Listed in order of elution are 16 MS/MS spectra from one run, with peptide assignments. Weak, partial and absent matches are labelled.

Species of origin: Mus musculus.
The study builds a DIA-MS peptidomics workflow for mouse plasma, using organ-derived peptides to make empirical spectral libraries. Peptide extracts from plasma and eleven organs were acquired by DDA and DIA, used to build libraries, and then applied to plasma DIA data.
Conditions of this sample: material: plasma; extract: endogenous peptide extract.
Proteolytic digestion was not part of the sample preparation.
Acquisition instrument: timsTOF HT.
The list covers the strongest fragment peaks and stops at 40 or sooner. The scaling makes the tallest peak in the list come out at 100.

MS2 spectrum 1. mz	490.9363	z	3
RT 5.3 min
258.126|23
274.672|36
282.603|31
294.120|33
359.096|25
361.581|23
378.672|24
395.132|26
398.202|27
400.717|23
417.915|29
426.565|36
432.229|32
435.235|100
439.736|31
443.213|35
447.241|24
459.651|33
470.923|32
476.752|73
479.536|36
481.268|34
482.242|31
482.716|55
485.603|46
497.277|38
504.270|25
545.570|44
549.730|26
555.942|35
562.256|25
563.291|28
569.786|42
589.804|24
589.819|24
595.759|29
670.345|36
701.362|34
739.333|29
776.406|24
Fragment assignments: y4 504.270 | y7 +SKG 776.406 | b13++ 670.345 | b9-NH3++ 447.241
Interpretation: HTGKAVTSKGDKEL - 0.25; alternatively something else - 0.75

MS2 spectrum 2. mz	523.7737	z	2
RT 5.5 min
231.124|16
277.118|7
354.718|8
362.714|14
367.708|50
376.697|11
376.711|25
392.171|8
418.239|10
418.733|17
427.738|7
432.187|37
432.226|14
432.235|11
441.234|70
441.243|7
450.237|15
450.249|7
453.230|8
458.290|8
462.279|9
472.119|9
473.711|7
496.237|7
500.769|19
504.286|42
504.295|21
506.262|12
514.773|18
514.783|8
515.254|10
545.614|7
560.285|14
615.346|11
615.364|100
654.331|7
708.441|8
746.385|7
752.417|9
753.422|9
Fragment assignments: y3 +HEF 432.187 | y4 +K 560.285 | y6 +VS 746.385 | b6 615.364 | b7 +H 752.417 | b7++ 376.711 | b8++ +E 441.234 | y2-H2O 277.118 | b7-H2O++ 367.708 | b8-H2O++ 432.226 | precursor-H2O++ 514.773 | precursor-NH3++ 515.254
Interpretation: RGSVSKHEF - 0.90

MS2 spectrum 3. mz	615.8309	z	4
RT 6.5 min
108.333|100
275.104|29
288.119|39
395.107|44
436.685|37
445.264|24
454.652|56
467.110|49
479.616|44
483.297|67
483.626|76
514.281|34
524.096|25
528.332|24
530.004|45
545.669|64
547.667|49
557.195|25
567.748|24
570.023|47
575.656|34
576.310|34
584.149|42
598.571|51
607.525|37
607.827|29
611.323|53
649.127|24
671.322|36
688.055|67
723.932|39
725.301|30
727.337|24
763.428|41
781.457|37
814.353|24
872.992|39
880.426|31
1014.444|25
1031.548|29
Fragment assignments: nothing assigned
Interpretation: not identified

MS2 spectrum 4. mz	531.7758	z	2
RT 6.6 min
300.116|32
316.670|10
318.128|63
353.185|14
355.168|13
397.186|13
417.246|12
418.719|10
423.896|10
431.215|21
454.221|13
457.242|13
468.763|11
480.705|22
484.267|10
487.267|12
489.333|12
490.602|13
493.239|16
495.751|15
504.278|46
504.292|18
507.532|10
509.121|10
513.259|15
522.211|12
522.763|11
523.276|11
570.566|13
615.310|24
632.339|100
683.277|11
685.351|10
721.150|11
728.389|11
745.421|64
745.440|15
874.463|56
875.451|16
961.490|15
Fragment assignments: y4 417.246 | y5 +S 504.278 | y6 +Q 632.339 | y6++ 316.670 | y7 +I 745.421 | y8 +E 874.463 | y9 +S 961.490 | b3 +TSE 318.128 | b4 +I 431.215 | y6-NH3 615.310 | y7-NH3 728.389 | b3-H2O 300.116 | precursor-H2O++ 522.763 | internal-IQSQ 457.242
Interpretation: TSEIQSQAKA - 0.98

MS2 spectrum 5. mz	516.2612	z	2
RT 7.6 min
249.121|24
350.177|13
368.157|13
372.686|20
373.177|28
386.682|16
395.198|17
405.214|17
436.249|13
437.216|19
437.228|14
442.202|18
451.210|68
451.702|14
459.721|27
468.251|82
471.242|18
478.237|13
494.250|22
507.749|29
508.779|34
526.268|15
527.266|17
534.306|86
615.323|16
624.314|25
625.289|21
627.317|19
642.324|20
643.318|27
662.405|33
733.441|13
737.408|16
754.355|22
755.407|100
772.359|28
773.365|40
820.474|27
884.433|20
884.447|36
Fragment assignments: y4 526.268 | y5 +T 627.317 | y6 +K 755.407 | y7 +E 884.447 | b3 +FEK 405.214 | b5 +TH 643.318 | b6 +E 772.359 | b6++ 386.682 | y6-H2O 737.408 | b6-H2O 754.355 | b7-NH3++ 442.202 | a2 249.121 | a5 615.323 | precursor-NH3++ 507.749 | internal-THE 368.157
Interpretation: FEKTHEQL - 0.98

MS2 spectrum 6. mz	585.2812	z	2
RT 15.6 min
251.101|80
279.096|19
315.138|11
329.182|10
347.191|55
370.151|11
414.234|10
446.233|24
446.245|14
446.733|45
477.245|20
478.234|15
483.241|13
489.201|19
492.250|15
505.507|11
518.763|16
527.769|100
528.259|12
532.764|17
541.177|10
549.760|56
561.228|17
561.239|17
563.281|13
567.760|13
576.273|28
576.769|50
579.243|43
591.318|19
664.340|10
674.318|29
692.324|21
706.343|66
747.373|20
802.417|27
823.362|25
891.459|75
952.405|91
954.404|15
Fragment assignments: y3 +EKA 347.191 | y4 +M 478.234 | y5 +L 591.318 | y6 +D 706.343 | y8 +GK 891.459 | y8++ 446.233 | y9++ +Y 527.769 | b2 +DY 279.096 | b5 +GKD 579.243 | b6 +L 692.324 | b7 +M 823.362 | b8 +E 952.405 | y3-H2O 329.182 | y9-H2O++ 518.763 | b5-H2O 561.228 | b6-H2O 674.318 | a2 251.101 | precursor-H2O++ 576.273 | precursor-NH3++ 576.769 | internal-GKDL 414.234 | internal-DLME 489.201
Interpretation: DYGKDLMEKA - 0.99

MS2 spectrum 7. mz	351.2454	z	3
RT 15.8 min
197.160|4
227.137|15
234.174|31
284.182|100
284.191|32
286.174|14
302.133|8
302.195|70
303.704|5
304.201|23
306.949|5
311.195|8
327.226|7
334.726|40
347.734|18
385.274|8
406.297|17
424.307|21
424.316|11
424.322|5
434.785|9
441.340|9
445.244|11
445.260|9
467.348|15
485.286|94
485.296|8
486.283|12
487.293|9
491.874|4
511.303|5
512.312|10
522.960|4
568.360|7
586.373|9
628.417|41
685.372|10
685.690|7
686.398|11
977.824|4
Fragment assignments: nothing assigned
Interpretation: no peptide assigned

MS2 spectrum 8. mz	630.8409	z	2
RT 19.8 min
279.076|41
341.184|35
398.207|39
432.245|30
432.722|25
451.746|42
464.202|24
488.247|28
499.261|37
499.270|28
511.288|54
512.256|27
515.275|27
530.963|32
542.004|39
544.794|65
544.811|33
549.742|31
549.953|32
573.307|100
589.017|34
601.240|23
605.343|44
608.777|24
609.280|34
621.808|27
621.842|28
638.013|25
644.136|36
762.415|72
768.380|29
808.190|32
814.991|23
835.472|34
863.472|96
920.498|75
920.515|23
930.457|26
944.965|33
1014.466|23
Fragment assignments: y4 341.184 | y5 +G 398.207 | y6 +I 511.288 | y9 +PGP 762.415 | b5 499.261 | b9 863.472 | b9++ 432.245 | b10 +G 920.498 | b12++ +PA 544.794 | b13++ +G 573.307 | b10-H2O++ 451.746 | precursor-H2O++ 621.842
Interpretation: GIDGRPGPIGPAGP - 0.90

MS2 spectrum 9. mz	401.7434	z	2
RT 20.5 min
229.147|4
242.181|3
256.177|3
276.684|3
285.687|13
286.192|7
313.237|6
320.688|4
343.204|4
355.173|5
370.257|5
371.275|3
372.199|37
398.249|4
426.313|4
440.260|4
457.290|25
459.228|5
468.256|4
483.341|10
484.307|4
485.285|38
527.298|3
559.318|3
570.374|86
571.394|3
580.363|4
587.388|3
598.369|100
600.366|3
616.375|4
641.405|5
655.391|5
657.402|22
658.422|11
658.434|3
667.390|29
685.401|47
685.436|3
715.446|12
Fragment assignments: y5 587.388 | y6 +A 658.422 | y7 +G 715.446 | b4 372.199 | b5 +L 485.285 | b6 +I 598.369 | b7 +S 685.401 | b7++ 343.204 | y5-NH3++ 285.687 | y6-NH3 641.405 | b4-NH3 355.173 | b5-NH3 468.256 | b6-H2O 580.363 | b7-H2O 667.390 | a5 457.290 | a6 570.374 | a7 657.402 | internal-GARL 398.249
Interpretation: SGARLISV - 0.99

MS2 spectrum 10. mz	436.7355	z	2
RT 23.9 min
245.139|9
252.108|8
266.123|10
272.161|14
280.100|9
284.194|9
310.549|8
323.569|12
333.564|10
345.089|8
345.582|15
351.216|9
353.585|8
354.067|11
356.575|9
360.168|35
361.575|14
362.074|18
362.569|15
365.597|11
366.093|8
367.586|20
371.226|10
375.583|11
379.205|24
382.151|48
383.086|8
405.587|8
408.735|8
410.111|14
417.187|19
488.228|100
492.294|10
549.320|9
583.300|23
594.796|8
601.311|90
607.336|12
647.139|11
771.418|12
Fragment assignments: y3 +HGF 360.168 | y4 +G 417.187 | y5 +A 488.228 | y6 +I 601.311 | y8 +GL 771.418 | b3 +TGL 272.161 | internal-GHG 252.108
Interpretation: TGLIAGHGF - 0.90

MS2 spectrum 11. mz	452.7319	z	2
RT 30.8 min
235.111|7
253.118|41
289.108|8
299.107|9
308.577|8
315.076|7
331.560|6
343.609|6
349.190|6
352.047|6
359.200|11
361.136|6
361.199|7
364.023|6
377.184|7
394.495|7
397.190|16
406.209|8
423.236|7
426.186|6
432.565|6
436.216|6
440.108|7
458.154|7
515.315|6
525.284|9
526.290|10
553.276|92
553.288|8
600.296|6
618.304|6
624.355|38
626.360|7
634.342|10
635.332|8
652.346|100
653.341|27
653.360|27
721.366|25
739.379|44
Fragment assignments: y2 +SF 253.118 | b3 +KGY 349.190 | b4 +G 406.209 | b5 +F 553.276 | b6 +V 652.346 | b7 +S 739.379 | y2-H2O 235.111 | b6-H2O 634.342 | b7-H2O 721.366 | a5 525.284 | a6 624.355
Interpretation: KGYGFVSF - 0.90

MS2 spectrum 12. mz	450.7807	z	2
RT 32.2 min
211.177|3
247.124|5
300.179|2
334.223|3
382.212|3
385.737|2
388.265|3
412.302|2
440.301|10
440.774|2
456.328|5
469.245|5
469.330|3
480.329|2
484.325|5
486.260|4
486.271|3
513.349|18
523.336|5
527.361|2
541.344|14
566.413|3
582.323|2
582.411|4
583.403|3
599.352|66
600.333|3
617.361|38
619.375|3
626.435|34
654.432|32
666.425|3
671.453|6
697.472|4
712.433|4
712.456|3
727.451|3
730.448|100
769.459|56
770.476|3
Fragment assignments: y2 +DL 247.124 | y5 +RTL 617.361 | y6 +I 730.448 | b4 440.301 | b5 +T 541.344 | b6 +L 654.432 | b7 +D 769.459 | y5-H2O 599.352 | y5-NH3 600.333 | y5-H2O++ 300.179 | y6-H2O 712.433 | b5-H2O 523.336 | a4 412.302 | a5 513.349 | a6 626.435 | internal-IIRT 484.325 | internal-RTLD 486.271
Interpretation: GIIRTLDL - 0.98

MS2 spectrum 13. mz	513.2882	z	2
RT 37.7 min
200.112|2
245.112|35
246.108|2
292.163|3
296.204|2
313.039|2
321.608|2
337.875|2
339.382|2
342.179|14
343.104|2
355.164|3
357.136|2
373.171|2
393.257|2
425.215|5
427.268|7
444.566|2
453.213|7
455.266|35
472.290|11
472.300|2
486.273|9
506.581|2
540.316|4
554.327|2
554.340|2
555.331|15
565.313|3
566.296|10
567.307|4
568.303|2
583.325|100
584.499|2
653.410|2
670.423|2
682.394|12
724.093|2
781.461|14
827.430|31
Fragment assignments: y2 +PE 245.112 | y3 +Q 373.171 | y7 827.430 | b4 393.257 | b5 +F 540.316 | b6 +L 653.410 | b7 +Q 781.461 | y3-H2O 355.164 | internal-PPF 342.179 | internal-PPFL 455.266 | internal-PFLQ 486.273 | internal-PPFLQ 583.325
Interpretation: VVPPFLQPE - 0.90

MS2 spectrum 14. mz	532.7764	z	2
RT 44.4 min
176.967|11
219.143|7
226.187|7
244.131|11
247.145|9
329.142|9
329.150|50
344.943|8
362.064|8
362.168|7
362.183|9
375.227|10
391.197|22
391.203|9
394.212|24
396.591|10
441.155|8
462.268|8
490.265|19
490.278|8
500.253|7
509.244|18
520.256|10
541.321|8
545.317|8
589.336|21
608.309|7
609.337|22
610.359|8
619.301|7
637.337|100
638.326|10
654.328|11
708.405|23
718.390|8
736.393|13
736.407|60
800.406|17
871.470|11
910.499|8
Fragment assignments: y2 +YF 329.150 | b2 +KD 244.131 | b3 +F 391.197 | b4 +V 490.265 | b5 +F 637.337 | b6 +V 736.407 | b6-H2O 718.390 | a5 609.337 | a6 708.405 | internal-FV 247.145 | internal-FVF 394.212 | internal-DFVF 509.244
Interpretation: KDFVFVYF - 0.85; alternatively something else - 0.15

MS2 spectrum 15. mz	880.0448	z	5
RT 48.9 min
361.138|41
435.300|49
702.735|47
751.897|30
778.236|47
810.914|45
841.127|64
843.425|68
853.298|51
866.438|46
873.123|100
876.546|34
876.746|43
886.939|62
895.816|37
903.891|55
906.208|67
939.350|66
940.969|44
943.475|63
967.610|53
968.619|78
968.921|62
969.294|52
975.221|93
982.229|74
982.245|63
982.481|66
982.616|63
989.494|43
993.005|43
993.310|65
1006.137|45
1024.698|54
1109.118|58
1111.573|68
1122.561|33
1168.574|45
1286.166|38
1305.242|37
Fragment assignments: nothing assigned
Interpretation: none found

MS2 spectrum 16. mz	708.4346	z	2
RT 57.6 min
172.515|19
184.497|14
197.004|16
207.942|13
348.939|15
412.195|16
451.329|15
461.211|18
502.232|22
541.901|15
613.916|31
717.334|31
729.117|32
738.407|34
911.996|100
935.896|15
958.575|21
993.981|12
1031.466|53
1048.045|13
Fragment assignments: nothing assigned
Interpretation: unassigned